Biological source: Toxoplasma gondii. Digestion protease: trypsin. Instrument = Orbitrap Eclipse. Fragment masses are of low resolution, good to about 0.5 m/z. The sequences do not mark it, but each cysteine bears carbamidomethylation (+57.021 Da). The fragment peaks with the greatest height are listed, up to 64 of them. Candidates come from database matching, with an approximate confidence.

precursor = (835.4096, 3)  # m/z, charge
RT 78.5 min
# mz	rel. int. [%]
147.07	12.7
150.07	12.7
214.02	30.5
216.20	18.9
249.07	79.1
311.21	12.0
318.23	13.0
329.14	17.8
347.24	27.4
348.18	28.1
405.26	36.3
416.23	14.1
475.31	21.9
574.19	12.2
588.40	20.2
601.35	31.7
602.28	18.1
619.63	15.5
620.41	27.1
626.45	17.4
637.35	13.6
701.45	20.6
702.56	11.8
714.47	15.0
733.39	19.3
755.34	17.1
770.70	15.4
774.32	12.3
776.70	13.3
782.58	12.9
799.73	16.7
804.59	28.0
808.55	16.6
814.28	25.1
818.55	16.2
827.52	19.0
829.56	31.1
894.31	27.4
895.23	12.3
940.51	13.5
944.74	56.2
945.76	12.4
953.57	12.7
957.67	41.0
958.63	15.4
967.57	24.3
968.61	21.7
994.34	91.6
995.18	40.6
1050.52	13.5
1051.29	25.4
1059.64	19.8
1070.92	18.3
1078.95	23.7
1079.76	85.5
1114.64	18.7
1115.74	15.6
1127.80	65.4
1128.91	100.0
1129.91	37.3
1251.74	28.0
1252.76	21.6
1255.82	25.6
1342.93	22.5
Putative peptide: TM[+15.9949]VGIVTYDSAVHFYALGSASGGGK
Probability: 99%
Elemental formula: C111H170N28O36S | Calculated mass: 2503.2053 Da | Precursor mass error: +0.7 ppm | Intensity explained: 43% | Backbone bonds with an ion: 14 of 24 | Precursor neutral mass: 2503.207 Da | Stretches of unproven order: T1-M2, G4-I5, Y8-D9, S10-V12, G18-S21
Explained peaks:
  147.07 y1 +K
  318.23 y4 +GGG
  620.41 y8
  733.39 y9 +L
  804.59 y10 +A
  967.57 y11 +Y
  1114.64 y12 +F
  1251.74 y13 +H
  626.45 y13²⁺
  755.34 y16²⁺ +SAV
  894.31 y18²⁺ +YD
  944.74 y19²⁺ +T
  994.34 y20²⁺ +V
  1128.91 y23²⁺ +VGI
  249.07 b2 +TM[+15.9949]
  348.18 b3 +V
  405.26 y5 or b4
  1050.52 y21²⁺ or b20²⁺
  829.56 precursor-H2O³⁺
  1115.74 y12+i
  1252.76 y13+i